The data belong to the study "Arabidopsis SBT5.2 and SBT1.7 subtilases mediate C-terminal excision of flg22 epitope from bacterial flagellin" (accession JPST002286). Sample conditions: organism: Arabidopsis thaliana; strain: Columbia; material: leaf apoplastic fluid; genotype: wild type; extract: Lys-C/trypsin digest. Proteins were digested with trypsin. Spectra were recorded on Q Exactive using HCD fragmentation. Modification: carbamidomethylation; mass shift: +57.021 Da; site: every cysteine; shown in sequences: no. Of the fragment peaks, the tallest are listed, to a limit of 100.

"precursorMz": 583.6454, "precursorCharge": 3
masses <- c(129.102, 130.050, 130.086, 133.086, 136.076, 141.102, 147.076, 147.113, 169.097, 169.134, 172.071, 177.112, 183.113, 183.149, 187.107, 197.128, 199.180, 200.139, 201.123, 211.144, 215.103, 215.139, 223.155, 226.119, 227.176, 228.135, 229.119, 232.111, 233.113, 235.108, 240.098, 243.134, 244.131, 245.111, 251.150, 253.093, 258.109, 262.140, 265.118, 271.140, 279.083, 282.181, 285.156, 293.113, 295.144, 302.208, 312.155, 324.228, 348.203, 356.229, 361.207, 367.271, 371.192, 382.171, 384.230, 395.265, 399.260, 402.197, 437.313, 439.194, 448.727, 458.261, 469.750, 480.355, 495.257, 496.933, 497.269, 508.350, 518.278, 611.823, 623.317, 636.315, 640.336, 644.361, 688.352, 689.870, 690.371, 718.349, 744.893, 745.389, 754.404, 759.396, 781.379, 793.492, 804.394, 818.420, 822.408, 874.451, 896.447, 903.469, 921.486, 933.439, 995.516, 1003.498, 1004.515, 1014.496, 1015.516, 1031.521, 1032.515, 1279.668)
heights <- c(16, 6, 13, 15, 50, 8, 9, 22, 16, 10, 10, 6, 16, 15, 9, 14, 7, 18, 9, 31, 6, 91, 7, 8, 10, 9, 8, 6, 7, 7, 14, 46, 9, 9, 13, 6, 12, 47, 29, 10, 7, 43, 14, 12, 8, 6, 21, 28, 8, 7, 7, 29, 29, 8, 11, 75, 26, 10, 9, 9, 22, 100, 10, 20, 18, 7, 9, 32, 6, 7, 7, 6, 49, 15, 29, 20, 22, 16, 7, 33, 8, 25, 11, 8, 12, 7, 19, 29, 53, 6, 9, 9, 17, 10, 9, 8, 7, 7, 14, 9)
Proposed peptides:
1) LEQVGNLVHDSVPVDK (confident, 99%)
Modifications: none
Precursor mass error: +2.2 ppm
Matched intensity: 42%
Backbone bonds with an ion: 12 of 15
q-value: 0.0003
Order not fixed by the main ion series: N6-L7, H9-D10, S11-V12
Ions assigned: 129.102 (y1-H2O), 130.086 (y1-NH3), 147.113 (y1), 215.139 (a2), 243.134 (b2), 244.131 (y2-H2O), 245.111 (y2-NH3), 262.140 (y2), 271.140 (int. VGN), 285.156 (int. QVG), 312.155 (int. PVD), 361.207 (y3), 371.192 (b3), 439.194 (int. VHDS), 448.727 (y8²⁺), 458.261 (y4), 611.823 (y11²⁺), 623.317 (b6-H2O), 640.336 (y12²⁺), 644.361 (y6), 689.870 (y13²⁺), 690.371 (y13²⁺ isotope), 744.893 (y14-H2O²⁺), 745.389 (y14-NH3²⁺), 754.404 (b7), 818.420 (y15²⁺), 896.447 (y8), 995.516 (y9), 1279.668 (y12)